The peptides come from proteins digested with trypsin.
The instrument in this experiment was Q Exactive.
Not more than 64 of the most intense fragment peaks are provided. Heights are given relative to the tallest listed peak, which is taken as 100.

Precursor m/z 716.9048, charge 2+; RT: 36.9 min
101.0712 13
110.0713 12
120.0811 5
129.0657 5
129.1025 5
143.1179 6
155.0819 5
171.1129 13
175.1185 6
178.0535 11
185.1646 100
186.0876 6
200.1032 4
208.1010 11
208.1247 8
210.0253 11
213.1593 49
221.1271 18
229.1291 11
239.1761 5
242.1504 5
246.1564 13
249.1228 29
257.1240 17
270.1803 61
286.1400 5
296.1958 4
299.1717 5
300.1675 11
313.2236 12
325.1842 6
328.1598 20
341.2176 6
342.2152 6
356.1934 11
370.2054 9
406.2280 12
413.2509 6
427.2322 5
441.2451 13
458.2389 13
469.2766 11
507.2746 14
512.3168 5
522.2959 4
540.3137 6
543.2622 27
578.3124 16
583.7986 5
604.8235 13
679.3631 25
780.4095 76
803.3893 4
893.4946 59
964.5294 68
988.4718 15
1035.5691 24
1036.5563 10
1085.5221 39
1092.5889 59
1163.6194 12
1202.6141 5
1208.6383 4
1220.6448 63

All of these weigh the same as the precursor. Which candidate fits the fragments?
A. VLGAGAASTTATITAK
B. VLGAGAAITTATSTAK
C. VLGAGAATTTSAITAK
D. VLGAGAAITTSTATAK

Answer: B, VLGAGAAITTATSTAK. Number of matched b and y ions: 11 for A, 16 for B, 11 for C and 14 for D.

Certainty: 99%
Peak labels: 406.23 is y4, 507.27 is y5, 578.31 is y6, 679.36 is y7, 780.41 is y8, 893.49 is y9, 964.53 is y10, 1035.57 is y11, 1092.59 is y12, 1163.62 is y13, 1220.64 is y14, 213.16 is b2, 270.18 is b3, 341.22 is b4, 469.28 is b6, 540.31 is b7, 129.10 is y1-18, 185.16 is a2, 313.22 is a4, 512.32 is a7, 101.07 is internal GA-28, 129.07 is internal GA, 143.12 is internal LG-28, 171.11 is internal LG, 186.09 is internal GAG, 200.10 is internal AGA, 242.15 is internal LGA, 257.12 is internal GAGA, 299.17 is internal LGAG